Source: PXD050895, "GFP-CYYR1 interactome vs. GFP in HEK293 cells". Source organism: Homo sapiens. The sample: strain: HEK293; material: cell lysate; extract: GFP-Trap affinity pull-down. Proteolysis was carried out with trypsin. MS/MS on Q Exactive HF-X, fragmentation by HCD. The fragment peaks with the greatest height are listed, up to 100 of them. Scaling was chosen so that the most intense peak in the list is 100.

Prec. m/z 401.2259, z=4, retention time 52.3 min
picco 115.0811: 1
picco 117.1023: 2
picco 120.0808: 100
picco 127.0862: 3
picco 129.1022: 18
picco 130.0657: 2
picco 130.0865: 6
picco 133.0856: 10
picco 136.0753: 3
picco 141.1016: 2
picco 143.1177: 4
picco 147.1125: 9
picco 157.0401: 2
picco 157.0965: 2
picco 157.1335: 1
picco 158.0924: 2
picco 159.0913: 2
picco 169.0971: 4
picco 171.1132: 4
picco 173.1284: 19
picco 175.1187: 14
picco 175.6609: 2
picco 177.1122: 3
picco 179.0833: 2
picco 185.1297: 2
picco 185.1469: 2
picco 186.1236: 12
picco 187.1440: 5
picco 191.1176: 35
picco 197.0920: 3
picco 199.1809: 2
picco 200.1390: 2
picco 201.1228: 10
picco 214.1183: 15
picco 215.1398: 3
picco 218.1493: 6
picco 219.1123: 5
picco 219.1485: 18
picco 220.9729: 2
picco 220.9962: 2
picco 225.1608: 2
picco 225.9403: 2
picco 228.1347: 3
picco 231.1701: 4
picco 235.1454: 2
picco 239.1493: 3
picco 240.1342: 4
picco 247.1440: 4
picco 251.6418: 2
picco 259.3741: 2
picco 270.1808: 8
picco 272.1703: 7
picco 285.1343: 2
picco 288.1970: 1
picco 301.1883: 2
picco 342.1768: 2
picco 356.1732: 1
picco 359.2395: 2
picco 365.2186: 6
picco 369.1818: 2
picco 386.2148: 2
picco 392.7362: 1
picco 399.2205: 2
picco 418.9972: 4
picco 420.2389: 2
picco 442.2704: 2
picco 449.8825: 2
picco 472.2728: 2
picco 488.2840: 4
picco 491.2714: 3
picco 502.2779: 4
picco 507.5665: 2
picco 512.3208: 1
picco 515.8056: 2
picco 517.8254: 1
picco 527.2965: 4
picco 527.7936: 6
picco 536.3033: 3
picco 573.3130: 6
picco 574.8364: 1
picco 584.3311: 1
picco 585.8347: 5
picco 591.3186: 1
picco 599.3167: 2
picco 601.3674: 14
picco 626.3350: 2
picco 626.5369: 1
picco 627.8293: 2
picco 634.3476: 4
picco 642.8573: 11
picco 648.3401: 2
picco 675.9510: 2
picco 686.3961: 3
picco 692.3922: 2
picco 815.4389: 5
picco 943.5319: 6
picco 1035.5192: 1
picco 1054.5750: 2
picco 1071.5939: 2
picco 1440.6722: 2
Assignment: AFVNVQKELAHFAK
Estimated confidence: 99%
Modified residues: none; Formula: C75H116N20O19; Theoretical neutral mass: 1600.8726 Da; Intensity explained: 62%; Protein match: Ribosomal biogenesis factor (RBIS, Q8N0T1); Location: 53-66; Neutral mass: 1600.874 Da; Stretches of unproven order: A1-F2
What each peak is:
* 147.1125 = y(1) +K
* 218.1493 = y(2) +A
* 365.2186 = y(3) +F
* 502.2779 = y(4) +H
* 251.6418 = y(4)^2
* 573.3130 = y(5) +A
* 686.3961 = y(6) +L
* 815.4389 = y(7) +E
* 943.5319 = y(8) +K
* 472.2728 = y(8)^2
* 1071.5939 = y(9) +Q
* 536.3033 = y(9)^2
* 585.8347 = y(10)^2 +V
* 642.8573 = y(11)^2 +N
* 692.3922 = y(12)^2 +V
* 219.1123 = b(2) +AF
* 129.1022 = y(1)-18
* 130.0865 = y(1)-17
* 200.1390 = y(2)-18
* 201.1228 = y(2)-17
* 399.2205 = y(7)-18^2
* 1054.5750 = y(9)-17
* 527.2965 = y(9)-18^2
* 527.7936 = y(9)-17^2
* 634.3476 = y(11)-17^2
* 191.1176 = a(2)
* 157.1335 = int(LA-28)
* 185.1297 = int(LA)
* 186.1236 = int(VN-28)
* 214.1183 = int(VN)
* 219.1485 = int(FV-28)
* 228.1347 = int(VQ)
* 247.1440 = int(FV)
* 285.1343 = int(HF)
* 342.1768 = int(NVQ)
* 356.1732 = int(AHF)
* 120.0808 = imm. F